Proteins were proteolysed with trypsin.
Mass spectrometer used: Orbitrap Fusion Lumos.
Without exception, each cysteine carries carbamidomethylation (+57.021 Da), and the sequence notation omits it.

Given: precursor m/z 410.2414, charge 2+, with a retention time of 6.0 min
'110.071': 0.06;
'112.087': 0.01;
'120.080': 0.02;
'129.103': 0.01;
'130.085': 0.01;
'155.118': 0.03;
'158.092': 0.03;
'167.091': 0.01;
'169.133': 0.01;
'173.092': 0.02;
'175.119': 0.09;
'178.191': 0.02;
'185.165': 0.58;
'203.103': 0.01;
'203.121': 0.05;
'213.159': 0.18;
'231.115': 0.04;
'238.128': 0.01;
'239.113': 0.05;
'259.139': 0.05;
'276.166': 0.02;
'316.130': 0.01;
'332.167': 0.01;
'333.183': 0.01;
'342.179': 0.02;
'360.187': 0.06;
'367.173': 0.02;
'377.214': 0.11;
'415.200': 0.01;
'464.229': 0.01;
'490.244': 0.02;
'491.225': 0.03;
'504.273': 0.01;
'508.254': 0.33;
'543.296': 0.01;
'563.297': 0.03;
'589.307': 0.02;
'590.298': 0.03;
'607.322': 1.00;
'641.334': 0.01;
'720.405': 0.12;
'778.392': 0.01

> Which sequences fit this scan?
VIVMTTR
Match confidence: 99%

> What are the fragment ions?
607.322 y5, 185.165 a2, 508.254 y4, 213.159 b2, 720.405 y6, 377.214 y3, 175.119 y1, 360.187 y3-17, 259.139 y2-17, 203.121 int. VM-28, 231.115 int. VM, 491.225 y4-17, 590.298 y5-17, 158.092 y1-17, 490.244 y4-18, 589.307 y5-18, 276.166 y2, 203.103 int. TT, 112.087 imm. R-17

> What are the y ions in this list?
y1, y2, y3, y4, y5 and y6.